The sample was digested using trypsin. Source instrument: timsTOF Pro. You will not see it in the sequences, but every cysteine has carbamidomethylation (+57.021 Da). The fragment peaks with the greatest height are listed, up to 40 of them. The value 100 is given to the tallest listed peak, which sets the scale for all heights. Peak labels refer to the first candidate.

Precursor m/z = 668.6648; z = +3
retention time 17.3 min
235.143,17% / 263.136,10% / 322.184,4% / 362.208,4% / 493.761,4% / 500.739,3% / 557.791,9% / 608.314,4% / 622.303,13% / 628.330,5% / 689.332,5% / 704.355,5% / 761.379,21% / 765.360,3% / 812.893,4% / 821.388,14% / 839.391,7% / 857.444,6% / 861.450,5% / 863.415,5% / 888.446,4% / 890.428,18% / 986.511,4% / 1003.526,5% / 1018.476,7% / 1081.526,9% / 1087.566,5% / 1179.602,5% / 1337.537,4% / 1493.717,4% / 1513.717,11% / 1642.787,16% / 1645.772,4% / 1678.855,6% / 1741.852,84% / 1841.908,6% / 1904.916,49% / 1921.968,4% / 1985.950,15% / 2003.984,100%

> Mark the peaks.
y5: 704.355
y6: 761.379
y7: 890.428
y8: 1018.476
y11^2: 689.332
y13: 1642.787
y14: 1741.852
y15: 1904.916
b2: 263.136
b3: 362.208
b8: 986.511
b8^2: 493.761
b9^2: 557.791
b10^2: 622.303
y8-18^2: 500.739
y13-18^2: 812.893
a2: 235.143
precursor: 2003.984

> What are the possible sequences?
VYVQHLM[Oxidation]VQEGEELWK [high, 99%]

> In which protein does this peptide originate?
assimilatory sulfite reductase (NADPH) (Amuc_0631, B2UPJ1), residues 303 to 318.

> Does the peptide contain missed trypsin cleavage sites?
The peptide contains none.

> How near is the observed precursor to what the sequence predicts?
With a calculated m/z of 668.6680, the error comes to -4.8 ppm.